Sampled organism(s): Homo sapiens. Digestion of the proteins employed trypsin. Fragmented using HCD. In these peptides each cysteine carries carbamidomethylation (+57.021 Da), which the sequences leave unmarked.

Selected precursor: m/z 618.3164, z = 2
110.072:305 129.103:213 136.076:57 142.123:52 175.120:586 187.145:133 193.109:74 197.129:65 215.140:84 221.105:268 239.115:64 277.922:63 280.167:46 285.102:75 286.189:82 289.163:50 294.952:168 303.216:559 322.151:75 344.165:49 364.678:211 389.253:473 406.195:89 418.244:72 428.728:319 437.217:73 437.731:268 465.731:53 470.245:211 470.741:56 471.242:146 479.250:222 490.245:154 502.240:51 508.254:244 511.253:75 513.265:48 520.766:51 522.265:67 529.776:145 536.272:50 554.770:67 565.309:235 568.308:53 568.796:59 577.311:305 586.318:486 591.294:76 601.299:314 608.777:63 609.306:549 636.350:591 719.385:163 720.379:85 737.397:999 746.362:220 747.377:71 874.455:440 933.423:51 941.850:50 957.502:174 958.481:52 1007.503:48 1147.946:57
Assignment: LTM[Oxidation]HTAFDRK 0.99
Mods: oxidation on M3; Matched intensity: 59%; Bonds covered: 7 of 9; Protein: WD repeat and FYVE domain-containing protein 3 (WDFY3, Q8IZQ1)
Assigned peaks: Imm-H (110.072), y1-H2O (129.103), a2 (187.145), b2-H2O (197.129), b2 (215.140), int. HT-H2O (221.105), int. HT (239.115), int. M[Oxidation]H (285.102), y2-NH3 (286.189), y2 (303.216), b3-H2O (344.165), y3 (418.244), y7-H2O(2+) (428.728), y7(2+) (437.731), y8-CH4SO(2+) (479.250), int. AFDR (490.245), y8-H2O(2+) (502.240), y8(2+) (511.253), y4 (565.309), p-CH4SO(2+) (586.318), p-H2O(2+) (609.306), y5 (636.350), y6-H2O (719.385), y6-NH3 (720.379), y6 (737.397), y7 (874.455), b8 (933.423)